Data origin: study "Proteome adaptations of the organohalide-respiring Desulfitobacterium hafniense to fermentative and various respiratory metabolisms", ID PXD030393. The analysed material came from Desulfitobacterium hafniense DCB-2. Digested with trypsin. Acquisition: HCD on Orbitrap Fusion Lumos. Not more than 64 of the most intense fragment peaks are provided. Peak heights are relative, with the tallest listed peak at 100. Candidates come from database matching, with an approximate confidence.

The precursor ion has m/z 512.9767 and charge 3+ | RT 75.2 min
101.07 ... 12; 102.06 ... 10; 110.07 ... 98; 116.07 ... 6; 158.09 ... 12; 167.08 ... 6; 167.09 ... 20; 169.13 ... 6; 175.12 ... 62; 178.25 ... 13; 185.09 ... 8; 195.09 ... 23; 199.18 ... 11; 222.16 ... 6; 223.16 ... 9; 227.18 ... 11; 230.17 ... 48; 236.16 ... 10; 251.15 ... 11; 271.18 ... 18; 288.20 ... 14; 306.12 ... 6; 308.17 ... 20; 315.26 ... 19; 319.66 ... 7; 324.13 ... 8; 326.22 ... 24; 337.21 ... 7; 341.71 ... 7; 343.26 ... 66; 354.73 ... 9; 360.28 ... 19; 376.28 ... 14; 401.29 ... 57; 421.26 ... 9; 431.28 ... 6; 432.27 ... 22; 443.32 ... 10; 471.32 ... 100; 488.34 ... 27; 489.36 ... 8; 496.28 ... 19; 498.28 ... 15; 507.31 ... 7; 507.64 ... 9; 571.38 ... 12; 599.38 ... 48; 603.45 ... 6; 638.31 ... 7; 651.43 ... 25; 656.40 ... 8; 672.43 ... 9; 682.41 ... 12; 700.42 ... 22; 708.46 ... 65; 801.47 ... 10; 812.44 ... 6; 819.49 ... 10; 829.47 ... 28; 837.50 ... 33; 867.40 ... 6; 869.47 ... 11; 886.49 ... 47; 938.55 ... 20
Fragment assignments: 101.07 is Imm-Q; 102.06 is Imm-E; 110.07 is Imm-H; 158.09 is y1-NH3; 167.09 is GH-CO internal; 175.12 is y1; 195.09 is GH internal; 199.18 is LL-CO internal; 223.16 is HL-CO internal; 227.18 is LL internal; 230.17 is cleaved tag; 251.15 is HL internal; 271.18 is y2-NH3; 288.20 is y2; 306.12 is EGH-H2O internal; 308.17 is GHL internal; 315.26 is a1; 324.13 is EGH internal; 326.22 is y5++; 343.26 is b1; 354.73 is y6++; 401.29 is y3; 421.26 is GHLL internal; 443.32 is a2; 471.32 is b2; 507.31 is parent-NH3+++; 507.64 is parent-NH3+++ M+1; 571.38 is a3; 599.38 is b3; 651.43 is y5; 672.43 is a4; 682.41 is b4-H2O; 700.42 is b4; 708.46 is y6; 801.47 is a5; 812.44 is b5-NH3; 819.49 is y7-H2O; 829.47 is b5; 837.50 is y7; 869.47 is b6-NH3; 886.49 is b6; 938.55 is y8
Candidates:
1. [TMT6plex]-LQQTEGHLLIR, 99%
PTMs: a TMT 6/10/11-plex tag on the N-terminus
Calculated monoisotopic mass: 1535.8987 Da
Precursor error: +6.2 ppm
Intensity explained: 82%
Backbone bonds with an ion: 9 of 10
Protein: Cyclic nucleotide-binding protein (Dhaf_3170, B8G1E0)
Taxon: Desulfitobacterium hafniense
Measured neutral mass: 1535.908 Da